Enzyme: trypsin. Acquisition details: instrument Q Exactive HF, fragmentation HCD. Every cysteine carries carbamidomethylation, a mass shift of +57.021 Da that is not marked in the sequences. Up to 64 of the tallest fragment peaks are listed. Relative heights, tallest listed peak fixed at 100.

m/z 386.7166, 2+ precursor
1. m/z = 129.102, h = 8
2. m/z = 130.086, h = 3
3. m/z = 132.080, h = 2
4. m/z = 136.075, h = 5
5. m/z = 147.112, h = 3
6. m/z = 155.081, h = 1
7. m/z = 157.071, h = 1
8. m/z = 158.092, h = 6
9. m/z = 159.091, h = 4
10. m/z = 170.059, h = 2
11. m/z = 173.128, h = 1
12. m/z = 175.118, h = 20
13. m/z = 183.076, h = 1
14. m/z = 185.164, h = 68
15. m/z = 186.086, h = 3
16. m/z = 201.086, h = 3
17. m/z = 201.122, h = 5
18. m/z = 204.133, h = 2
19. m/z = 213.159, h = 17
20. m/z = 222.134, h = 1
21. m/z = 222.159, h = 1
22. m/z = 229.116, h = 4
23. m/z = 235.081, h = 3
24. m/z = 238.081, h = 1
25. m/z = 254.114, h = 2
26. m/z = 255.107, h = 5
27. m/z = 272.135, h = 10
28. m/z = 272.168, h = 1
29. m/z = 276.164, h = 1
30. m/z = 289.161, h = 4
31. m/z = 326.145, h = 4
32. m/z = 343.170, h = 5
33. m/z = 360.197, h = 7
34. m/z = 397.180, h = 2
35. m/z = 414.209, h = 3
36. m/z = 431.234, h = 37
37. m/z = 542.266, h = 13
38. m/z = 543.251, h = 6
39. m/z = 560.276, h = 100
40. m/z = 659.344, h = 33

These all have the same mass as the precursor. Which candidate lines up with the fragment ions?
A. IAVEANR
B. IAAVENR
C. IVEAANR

C

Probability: 0.99
Peak labels: y1 at 175.118, y2 at 289.161, y3 at 360.197, y4 at 431.234, y5 at 560.276, y6 at 659.344, b2 at 213.159, y1-NH3 at 158.092, y2-NH3 at 272.135, y3-NH3 at 343.170, y4-NH3 at 414.209, y5-H2O at 542.266, y5-NH3 at 543.251, a2 at 185.164, internal EA-H2O at 183.076, internal AN at 186.086, internal EA at 201.086, internal VE-CO at 201.122, internal VE at 229.116